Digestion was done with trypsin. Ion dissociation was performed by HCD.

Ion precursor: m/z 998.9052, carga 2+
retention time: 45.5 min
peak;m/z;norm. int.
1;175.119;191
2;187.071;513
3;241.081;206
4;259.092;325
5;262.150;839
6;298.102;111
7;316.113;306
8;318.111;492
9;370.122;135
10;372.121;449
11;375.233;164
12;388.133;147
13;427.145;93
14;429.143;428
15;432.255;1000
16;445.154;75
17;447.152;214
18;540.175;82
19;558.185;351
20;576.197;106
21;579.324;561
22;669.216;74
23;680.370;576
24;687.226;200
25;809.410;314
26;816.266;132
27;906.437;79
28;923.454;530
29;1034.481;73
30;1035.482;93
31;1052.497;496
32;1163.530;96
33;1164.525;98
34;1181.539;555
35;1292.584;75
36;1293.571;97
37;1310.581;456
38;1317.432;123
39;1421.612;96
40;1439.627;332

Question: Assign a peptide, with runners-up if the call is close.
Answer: [Gln->pyro-Glu]-QEMGEEEEENETFGLSR
P(correct): 0.99
Alternatives: none

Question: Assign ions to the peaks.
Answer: 175.12 is y1, 262.15 is y2, 375.23 is y3, 432.26 is y4, 579.32 is y5, 680.37 is y6, 809.41 is y7, 923.45 is y8, 1052.50 is y9, 1181.54 is y10, 1310.58 is y11, 1439.63 is y12, 241.08 is b2, 372.12 is b3, 429.14 is b4, 558.19 is b5, 687.23 is b6, 816.27 is b7, 1317.43 is b11, 906.44 is y8-NH3, 1034.48 is y9-H2O, 1163.53 is y10-H2O, 1421.61 is y12-H2O, 540.18 is b5-H2O, 669.22 is b6-H2O, 187.07 is GE internal, 259.09 is EE internal, 298.10 is GEE-H2O internal, 316.11 is GEE internal, 318.11 is EMG internal, 370.12 is EEE-H2O internal, 388.13 is EEE internal, 445.15 is GEEE internal, 447.15 is EMGE internal, 1035.48 is y9-H2O isotope, 1164.53 is y10-H2O isotope

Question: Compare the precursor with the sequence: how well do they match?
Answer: The calculated m/z equals 998.9075; accordingly, the error equals -2.3 ppm.

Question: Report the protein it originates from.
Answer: Nexilin (NEXN, Q0ZGT2), residues 413 to 429.

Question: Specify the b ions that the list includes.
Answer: b2, b3, b4, b5, b6, b7 and b11.